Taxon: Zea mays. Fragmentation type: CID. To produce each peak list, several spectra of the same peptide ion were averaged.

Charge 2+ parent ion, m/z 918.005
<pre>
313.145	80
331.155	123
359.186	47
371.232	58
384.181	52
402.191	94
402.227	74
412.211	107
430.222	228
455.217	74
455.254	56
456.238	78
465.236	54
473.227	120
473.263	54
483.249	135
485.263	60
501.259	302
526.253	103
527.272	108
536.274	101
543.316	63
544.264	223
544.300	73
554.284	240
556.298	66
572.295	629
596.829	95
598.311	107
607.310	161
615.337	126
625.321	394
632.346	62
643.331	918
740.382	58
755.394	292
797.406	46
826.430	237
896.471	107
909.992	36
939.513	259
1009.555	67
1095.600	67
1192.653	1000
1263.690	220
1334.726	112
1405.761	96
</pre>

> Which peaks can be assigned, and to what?
313.15 b4-H2O+
331.16 b4+
359.19 int. STAV
371.23 y3+
402.23 a5+
412.21 b5-H2O+
430.22 b5+
455.25 y4-NH3+
473.26 a6+
483.25 b6-H2O+
501.26 b6+
543.32 y5+
544.30 a7+
554.28 b7-H2O+
572.30 b7+
596.83 y12++
615.34 a8+
625.32 b8-H2O+
632.35 y13++
643.33 b8+
740.38 b9+
755.39 y7+
797.41 b10+
826.43 y8+
896.47 b11+
939.51 y9+
1009.56 b12+
1095.60 y11+
1192.65 y12+
1263.69 y13+
1334.73 y14+
1405.76 y15+

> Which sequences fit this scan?
ASTAVAAAPGVLAPDATPVR
How sure: almost certain, 99%